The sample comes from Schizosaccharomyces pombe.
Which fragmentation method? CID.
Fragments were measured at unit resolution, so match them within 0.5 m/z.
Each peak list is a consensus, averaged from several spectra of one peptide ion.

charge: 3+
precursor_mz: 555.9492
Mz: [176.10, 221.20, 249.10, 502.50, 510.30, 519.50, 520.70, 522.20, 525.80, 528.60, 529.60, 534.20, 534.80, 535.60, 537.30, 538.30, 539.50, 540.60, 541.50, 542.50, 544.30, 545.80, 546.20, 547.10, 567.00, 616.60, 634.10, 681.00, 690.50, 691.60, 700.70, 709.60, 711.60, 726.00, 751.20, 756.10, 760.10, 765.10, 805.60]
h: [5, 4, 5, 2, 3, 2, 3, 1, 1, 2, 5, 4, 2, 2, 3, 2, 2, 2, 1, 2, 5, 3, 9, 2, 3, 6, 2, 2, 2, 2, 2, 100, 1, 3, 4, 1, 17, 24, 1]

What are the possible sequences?
FTGEVLTIDENGKDK - 0.99

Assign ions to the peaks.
{"221.20": "a2", "249.10": "b2", "510.30": "y9²⁺", "534.20": "b5", "567.00": "y10²⁺", "616.60": "y11²⁺", "681.00": "y12²⁺", "709.60": "y13²⁺", "760.10": "y14²⁺"}

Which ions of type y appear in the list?
y9, y10, y11, y12, y13 and y14.

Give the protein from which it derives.
Probable succinate dehydrogenase [ubiquinone] flavoprotein subunit, mitochondrial (sdh1, Q9UTJ7), residues 410 to 424.

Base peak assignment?
mz=709.60; ion=y13²⁺; description=the last 13 residues (GEVLTIDENGKDK), charge 2+